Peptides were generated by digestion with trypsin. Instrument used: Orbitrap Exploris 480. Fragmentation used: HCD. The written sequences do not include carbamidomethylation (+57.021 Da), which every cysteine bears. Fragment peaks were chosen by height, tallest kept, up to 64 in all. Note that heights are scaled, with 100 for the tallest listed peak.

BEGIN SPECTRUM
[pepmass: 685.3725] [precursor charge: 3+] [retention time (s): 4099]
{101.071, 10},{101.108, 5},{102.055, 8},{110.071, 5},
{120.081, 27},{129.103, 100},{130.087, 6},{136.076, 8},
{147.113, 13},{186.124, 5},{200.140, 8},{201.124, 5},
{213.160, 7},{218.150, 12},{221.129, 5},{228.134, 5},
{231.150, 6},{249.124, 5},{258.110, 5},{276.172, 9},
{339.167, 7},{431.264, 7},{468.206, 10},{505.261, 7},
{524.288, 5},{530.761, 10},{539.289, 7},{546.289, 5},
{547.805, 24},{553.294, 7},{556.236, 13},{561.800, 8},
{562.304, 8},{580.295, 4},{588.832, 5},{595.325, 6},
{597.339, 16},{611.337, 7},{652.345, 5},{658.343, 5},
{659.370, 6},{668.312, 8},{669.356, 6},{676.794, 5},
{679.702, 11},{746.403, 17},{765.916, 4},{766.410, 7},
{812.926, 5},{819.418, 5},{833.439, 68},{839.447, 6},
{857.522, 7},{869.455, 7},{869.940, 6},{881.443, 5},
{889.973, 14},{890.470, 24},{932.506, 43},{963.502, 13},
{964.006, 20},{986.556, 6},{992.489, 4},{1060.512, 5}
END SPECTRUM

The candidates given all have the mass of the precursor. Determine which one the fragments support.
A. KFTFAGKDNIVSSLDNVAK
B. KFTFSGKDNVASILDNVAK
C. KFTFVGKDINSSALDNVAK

A

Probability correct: 0.99
Peak labels: 101.108 [a1], 120.081 [immonium F], 129.103 [y1-H2O], 130.087 [y1-NH3], 147.113 [y1], 186.124 [int(GK)], 200.140 [y2-H2O], 201.124 [y2-NH3], 213.160 [int(IV)], 218.150 [y2], 221.129 [int(FT-CO)], 228.134 [int(NI)], 249.124 [int(FT)], 276.172 [b2], 431.264 [y4], 505.261 [b9 2+], 524.288 [b4], 546.289 [y5], 553.294 [b10-NH3 2+], 561.800 [b10 2+], 562.304 [b10 2+ isotope], 595.325 [b5], 611.337 [b11 2+], 652.345 [b6], 659.370 [y6], 679.702 [precursor-NH3 3+], 746.403 [y7], 765.916 [y15 2+], 833.439 [y8], 839.447 [y16 2+], 869.455 [b16 2+], 881.443 [y17-NH3 2+], 889.973 [y17 2+], 890.470 [y17 2+ isotope], 932.506 [y9], 963.502 [y18 2+], 964.006 [y18 2+ isotope], 992.489 [b9-NH3]